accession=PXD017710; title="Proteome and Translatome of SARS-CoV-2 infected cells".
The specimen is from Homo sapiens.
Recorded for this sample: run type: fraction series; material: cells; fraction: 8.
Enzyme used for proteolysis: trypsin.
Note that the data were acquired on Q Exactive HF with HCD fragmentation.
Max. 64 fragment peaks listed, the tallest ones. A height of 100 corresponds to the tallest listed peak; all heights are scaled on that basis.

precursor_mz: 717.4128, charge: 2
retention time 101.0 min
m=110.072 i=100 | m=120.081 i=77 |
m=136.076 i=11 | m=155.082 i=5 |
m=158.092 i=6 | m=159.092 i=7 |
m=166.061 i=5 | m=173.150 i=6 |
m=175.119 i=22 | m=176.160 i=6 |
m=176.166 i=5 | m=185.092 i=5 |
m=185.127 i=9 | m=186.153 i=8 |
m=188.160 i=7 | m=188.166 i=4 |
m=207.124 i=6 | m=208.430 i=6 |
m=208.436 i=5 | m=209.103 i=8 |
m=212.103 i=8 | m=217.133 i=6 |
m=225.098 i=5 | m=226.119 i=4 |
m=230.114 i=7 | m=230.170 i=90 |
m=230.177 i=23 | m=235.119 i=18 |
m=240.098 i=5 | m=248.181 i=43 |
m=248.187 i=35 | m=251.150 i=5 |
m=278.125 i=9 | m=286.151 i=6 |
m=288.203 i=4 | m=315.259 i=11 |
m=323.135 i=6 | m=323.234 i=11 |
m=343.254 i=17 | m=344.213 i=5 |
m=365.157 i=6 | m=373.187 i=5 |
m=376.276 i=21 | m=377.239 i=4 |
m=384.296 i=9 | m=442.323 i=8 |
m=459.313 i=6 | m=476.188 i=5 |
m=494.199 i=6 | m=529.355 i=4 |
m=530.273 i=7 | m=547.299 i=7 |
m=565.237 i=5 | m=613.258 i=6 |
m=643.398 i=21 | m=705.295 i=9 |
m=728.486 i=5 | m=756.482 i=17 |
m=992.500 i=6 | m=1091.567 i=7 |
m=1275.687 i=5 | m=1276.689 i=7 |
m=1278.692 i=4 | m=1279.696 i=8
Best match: (tmt)-LVSNLMPFQR
How sure: firm
Mods: a TMT 6/10/11-plex tag on the N-terminus
Precursor error: +3.3 ppm
Explained intensity: 39%
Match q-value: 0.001
From protein: SWI/SNF-related matrix-associated actin-dependent regulator of chromatin subfamily A-like protein 1 (SMARCAL1, Q9NZC9)
Protein's organism: Homo sapiens
Neutral mass: 1432.811 Da
Order not fixed by the main ion series: P7-Q9
Ions assigned:
m=110.072 i=100 [n/a] | m=120.081 i=77 [Imm-F] |
m=136.076 i=11 [n/a] | m=155.082 i=5 [n/a] |
m=158.092 i=6 [y1-NH3] | m=159.092 i=7 [n/a] |
m=166.061 i=5 [n/a] | m=173.150 i=6 [n/a] |
m=175.119 i=22 [y1] | m=176.160 i=6 [n/a] |
m=176.166 i=5 [n/a] | m=185.092 i=5 [n/a] |
m=185.127 i=9 [n/a] | m=186.153 i=8 [n/a] |
m=188.160 i=7 [n/a] | m=188.166 i=4 [n/a] |
m=207.124 i=6 [n/a] | m=208.430 i=6 [n/a] |
m=208.436 i=5 [n/a] | m=209.103 i=8 [n/a] |
m=212.103 i=8 [n/a] | m=217.133 i=6 [n/a] |
m=225.098 i=5 [n/a] | m=226.119 i=4 [n/a] |
m=230.114 i=7 [n/a] | m=230.170 i=90 [cleaved tag] |
m=230.177 i=23 [n/a] | m=235.119 i=18 [n/a] |
m=240.098 i=5 [n/a] | m=248.181 i=43 [n/a] |
m=248.187 i=35 [n/a] | m=251.150 i=5 [n/a] |
m=278.125 i=9 [n/a] | m=286.151 i=6 [y2-NH3] |
m=288.203 i=4 [n/a] | m=315.259 i=11 [a1] |
m=323.135 i=6 [n/a] | m=323.234 i=11 [n/a] |
m=343.254 i=17 [b1] | m=344.213 i=5 [n/a] |
m=365.157 i=6 [n/a] | m=373.187 i=5 [PFQ internal] |
m=376.276 i=21 [n/a] | m=377.239 i=4 [n/a] |
m=384.296 i=9 [n/a] | m=442.323 i=8 [b2] |
m=459.313 i=6 [n/a] | m=476.188 i=5 [n/a] |
m=494.199 i=6 [n/a] | m=529.355 i=4 [b3] |
m=530.273 i=7 [y4-NH3] | m=547.299 i=7 [y4] |
m=565.237 i=5 [n/a] | m=613.258 i=6 [n/a] |
m=643.398 i=21 [b4] | m=705.295 i=9 [n/a] |
m=728.486 i=5 [a5] | m=756.482 i=17 [b5] |
m=992.500 i=6 [y8] | m=1091.567 i=7 [y9] |
m=1275.687 i=5 [n/a] | m=1276.689 i=7 [n/a] |
m=1278.692 i=4 [n/a] | m=1279.696 i=8 [n/a]